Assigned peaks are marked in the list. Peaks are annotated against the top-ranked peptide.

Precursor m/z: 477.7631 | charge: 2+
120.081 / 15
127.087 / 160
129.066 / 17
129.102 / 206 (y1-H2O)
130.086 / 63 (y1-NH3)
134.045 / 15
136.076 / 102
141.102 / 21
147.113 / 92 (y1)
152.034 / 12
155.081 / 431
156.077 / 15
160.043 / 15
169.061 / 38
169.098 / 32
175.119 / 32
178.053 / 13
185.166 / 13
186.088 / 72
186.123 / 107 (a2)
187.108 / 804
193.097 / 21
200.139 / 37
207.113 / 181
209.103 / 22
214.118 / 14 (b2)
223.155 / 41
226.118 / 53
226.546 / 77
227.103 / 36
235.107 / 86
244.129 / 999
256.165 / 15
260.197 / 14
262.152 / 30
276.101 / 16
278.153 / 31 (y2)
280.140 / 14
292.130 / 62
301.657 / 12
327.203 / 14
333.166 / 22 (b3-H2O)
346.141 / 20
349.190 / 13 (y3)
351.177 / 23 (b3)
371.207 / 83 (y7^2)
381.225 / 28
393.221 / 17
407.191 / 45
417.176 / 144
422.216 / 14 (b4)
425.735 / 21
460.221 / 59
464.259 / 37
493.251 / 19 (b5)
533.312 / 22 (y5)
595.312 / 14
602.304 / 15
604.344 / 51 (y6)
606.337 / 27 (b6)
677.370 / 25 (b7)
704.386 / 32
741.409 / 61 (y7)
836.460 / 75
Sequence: NVHAALAMK
Estimated probability: 0.90
Chemical formula: C41H71N13O11S | Mass error: -0.0 ppm | Matched intensity: 18% | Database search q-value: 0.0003 | From protein: Amidohydrolase (CBS1_09760, A0ABX5QU55) | Position in protein: 312-320 | Order not fixed by the main ion series: N1-V2

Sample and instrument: Organism: Fervidobacterium changbaicum. Peptides were generated by digestion with trypsin. The mass spectrometer used for acquisition was Orbitrap Exploris 480.